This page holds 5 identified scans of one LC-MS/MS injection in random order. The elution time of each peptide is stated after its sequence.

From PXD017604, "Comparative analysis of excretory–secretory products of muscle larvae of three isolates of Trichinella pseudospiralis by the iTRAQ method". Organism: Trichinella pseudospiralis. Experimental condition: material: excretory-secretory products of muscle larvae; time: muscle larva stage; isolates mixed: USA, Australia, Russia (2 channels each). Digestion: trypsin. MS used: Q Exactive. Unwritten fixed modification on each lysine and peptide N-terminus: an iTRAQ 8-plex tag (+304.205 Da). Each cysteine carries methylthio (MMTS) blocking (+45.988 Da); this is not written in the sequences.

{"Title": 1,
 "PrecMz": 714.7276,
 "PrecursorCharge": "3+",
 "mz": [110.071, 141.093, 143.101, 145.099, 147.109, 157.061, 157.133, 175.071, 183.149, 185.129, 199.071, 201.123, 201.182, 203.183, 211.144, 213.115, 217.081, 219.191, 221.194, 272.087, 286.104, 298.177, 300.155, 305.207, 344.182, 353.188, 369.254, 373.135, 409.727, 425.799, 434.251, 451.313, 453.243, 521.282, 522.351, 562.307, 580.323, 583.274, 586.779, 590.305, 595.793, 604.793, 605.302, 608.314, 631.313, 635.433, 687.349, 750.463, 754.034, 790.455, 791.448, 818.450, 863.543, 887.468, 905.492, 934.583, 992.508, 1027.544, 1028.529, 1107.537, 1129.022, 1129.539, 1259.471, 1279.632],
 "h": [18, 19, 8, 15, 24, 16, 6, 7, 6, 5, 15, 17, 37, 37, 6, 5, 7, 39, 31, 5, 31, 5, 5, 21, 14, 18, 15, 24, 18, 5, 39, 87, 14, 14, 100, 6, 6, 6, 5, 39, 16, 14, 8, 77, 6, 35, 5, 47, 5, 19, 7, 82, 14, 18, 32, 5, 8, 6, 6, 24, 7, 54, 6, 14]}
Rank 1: ESSPLSSDTALDIAK
Est. probability: 99%
Annotated peaks:
- y2, 522.351
- y1, 451.313
- b5, 818.450
- b3, 608.314
- y4, 750.463
- b1, 434.251
- b3-H2O, 590.305
- y3, 635.433
- b8, 1107.537
- tag ion, 305.207
- a5, 790.455
- b6-H2O, 887.468
- int(LS), 201.123
- int(SS-H2O), 157.061
- int(DT-H2O), 199.071
- y5, 863.543
- b10, 1279.632
- b2, 521.282
- b7, 992.508
- int(DT), 217.081
- int(SS), 175.071
- int(PL-CO), 183.149
- a3, 580.323
- int(PL), 211.144
- y6, 934.583
- b4-H2O, 687.349
- int(ALD), 300.155
tR = 45.0 min

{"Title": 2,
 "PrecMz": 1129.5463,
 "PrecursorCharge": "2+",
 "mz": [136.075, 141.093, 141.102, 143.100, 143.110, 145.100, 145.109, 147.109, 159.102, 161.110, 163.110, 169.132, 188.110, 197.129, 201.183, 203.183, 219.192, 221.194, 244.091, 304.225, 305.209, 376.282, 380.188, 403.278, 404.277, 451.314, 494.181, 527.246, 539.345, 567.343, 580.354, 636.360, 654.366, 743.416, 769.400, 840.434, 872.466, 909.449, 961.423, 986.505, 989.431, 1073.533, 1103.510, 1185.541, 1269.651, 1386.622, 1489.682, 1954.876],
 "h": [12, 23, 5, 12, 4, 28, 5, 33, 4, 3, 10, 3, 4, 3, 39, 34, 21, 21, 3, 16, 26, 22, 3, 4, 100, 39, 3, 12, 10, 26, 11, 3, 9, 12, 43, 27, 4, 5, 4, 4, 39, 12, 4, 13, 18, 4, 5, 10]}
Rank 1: VYSDACPVSNEYEK
Est. probability: 99%
Annotated peaks:
- b1, 404.277
- b4, 769.400
- b6, 989.431
- y1, 451.314
- b5, 840.434
- b2, 567.343
- tag ion, 305.209
- a1, 376.282
- y8, 1269.651
- b8, 1185.541
- Y immonium, 136.075
- y3, 743.416
- y6, 1073.533
- y2, 580.354
- a2, 539.345
- b3, 654.366
- y10, 1489.682
- y5, 986.505
- y4, 872.466
- b10, 1386.622
- b3-H2O, 636.360
- int(SNEY), 494.181
- int(PV-CO), 169.132
- int(PV), 197.129
- int(NE), 244.091
tR = 45.9 min

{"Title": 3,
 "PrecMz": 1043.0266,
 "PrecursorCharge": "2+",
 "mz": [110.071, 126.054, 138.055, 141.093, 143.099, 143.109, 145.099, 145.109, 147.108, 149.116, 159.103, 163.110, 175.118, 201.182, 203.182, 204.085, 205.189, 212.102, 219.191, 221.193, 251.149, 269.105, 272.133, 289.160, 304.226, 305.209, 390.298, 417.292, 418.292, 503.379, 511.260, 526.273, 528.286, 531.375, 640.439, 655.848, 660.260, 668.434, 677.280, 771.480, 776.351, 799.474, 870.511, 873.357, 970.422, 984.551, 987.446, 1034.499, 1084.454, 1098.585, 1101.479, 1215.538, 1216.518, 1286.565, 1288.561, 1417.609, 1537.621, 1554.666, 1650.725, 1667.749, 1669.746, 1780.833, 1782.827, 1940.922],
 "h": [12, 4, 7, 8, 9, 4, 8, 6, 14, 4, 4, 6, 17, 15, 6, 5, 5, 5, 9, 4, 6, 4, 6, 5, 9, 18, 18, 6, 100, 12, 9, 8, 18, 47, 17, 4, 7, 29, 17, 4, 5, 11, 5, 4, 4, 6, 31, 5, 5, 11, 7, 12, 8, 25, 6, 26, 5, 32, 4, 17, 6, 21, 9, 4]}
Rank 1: LLHMANNPNVCPAANR
Est. probability: 99%
Annotated peaks:
- b1, 418.292
- b2, 531.375
- y14, 1554.666
- y9, 987.446
- b3, 668.434
- y13, 1417.609
- y12, 1286.565
- tag ion, 305.209
- y5, 528.286
- a1, 390.298
- y6, 677.280
- y15, 1667.749
- a3, 640.439
- y1, 175.118
- H immonium, 110.071
- a2, 503.379
- y11, 1215.538
- b4, 799.474
- b7, 1098.585
- y5-NH3, 511.260
- y10, 1101.479
- y6-NH3, 660.260
- b6, 984.551
- int(LH), 251.149
- y2-NH3, 272.133
- int(NP), 212.102
- y7, 776.351
- b5, 870.511
- y10-NH3, 1084.454
- y2, 289.160
- precursor-NH3²⁺, 1034.499
- y14-NH3, 1537.621
- y15-NH3, 1650.725
- a4, 771.480
- y9-NH3, 970.422
- y8-NH3, 873.357
- int(HM), 269.105
tR = 46.5 min

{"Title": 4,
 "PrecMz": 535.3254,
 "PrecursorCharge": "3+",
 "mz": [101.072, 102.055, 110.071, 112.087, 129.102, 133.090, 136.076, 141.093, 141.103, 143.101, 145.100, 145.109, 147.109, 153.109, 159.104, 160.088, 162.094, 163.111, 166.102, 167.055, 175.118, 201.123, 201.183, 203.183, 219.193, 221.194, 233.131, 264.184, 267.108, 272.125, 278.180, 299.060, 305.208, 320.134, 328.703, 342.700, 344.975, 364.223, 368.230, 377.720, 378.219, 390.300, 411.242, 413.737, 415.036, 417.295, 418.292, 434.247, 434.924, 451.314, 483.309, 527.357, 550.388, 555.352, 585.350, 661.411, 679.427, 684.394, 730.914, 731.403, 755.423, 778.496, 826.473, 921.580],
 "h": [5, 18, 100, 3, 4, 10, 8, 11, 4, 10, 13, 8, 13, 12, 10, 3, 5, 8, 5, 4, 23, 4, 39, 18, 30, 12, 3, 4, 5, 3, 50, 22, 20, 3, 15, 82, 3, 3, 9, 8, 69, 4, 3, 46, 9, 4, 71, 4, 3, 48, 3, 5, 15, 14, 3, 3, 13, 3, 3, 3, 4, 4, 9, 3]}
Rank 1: LHEAAVEVK
Est. probability: 99%
Annotated peaks:
- H immonium, 110.071
- b3²⁺, 342.700
- b1, 418.292
- b4²⁺, 378.219
- b2²⁺, 278.180
- y1, 451.314
- b5²⁺, 413.737
- tag ion, 305.208
- E immonium, 102.055
- y2, 550.388
- b2, 555.352
- y3, 679.427
- b5, 826.473
- int(HE), 267.108
- a2, 527.357
- y4, 778.496
- a1, 390.300
- b4, 755.423
- y3-H2O, 661.411
- b3, 684.394
tR = 30.5 min

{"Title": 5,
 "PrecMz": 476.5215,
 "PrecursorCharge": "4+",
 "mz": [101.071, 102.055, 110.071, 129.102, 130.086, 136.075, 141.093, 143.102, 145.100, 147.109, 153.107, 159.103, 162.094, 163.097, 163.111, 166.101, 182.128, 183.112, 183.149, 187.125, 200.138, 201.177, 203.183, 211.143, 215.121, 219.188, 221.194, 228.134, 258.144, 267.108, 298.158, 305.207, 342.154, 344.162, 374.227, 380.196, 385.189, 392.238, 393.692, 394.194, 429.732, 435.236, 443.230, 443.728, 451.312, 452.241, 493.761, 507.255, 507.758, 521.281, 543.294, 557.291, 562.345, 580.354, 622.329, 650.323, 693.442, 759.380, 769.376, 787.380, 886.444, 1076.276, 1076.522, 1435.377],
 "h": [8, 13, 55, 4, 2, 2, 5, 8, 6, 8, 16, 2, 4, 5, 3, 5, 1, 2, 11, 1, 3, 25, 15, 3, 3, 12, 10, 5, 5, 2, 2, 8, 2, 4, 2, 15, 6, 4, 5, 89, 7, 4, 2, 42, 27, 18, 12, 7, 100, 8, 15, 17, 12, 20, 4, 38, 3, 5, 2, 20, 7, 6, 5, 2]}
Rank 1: SEEHVQVPLEK
Est. probability: 99%
Annotated peaks:
- b6²⁺, 507.758
- b4²⁺, 394.194
- H immonium, 110.071
- b5²⁺, 443.728
- b3, 650.323
- y1, 451.312
- y2, 580.354
- b4, 787.380
- b7²⁺, 557.291
- E immonium, 102.055
- y2-H2O, 562.345
- int(PL-CO), 183.149
- b2, 521.281
- tag ion, 305.207
- b5, 886.444
- b4-H2O²⁺, 385.189
- a4, 759.380
- a3, 622.329
- b1, 392.238
- int(PL), 211.143
- y3, 693.442
- b4-H2O, 769.376
- int(EH), 267.108
tR = 32.2 min